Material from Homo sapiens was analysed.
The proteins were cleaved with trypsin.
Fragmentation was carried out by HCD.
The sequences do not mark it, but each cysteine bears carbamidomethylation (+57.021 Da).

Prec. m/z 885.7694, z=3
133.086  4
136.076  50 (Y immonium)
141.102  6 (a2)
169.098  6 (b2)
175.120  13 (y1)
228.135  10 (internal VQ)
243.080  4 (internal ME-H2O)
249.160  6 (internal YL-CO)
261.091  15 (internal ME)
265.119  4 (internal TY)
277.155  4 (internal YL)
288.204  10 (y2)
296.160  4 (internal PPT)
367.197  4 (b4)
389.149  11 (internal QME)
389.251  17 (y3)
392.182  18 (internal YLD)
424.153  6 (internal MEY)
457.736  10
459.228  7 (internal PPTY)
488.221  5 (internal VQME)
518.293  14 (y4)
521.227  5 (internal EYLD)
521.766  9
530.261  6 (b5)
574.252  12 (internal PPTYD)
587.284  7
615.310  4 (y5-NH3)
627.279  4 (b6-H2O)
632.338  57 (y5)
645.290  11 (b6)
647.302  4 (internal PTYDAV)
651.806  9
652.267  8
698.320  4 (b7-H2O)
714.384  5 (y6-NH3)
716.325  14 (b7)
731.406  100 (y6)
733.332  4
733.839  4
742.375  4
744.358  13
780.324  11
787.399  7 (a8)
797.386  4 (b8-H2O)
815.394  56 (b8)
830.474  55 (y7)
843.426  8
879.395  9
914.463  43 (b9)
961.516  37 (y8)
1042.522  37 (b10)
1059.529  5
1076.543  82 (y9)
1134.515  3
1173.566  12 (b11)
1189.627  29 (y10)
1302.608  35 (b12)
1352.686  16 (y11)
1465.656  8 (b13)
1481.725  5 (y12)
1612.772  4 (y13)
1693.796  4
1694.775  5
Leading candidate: APPTYDAVVQMEYLDMVVNETLR as its M+1 isotope
Probability: 0.90
Could also be: nothing close
PTMs: none
Chemical formula: C117H184N28O38S2
Monoisotopic mass: 2653.2768 Da
Explained intensity: 88%
Bonds covered: 20 of 22
Source protein: Cytochrome P450 3A5 (CYP3A5, P20815)
Taxon: Homo sapiens
Precursor neutral mass: 2654.286 Da (M+1 peak)
Stretches of unproven order: A1-P2, P3-T4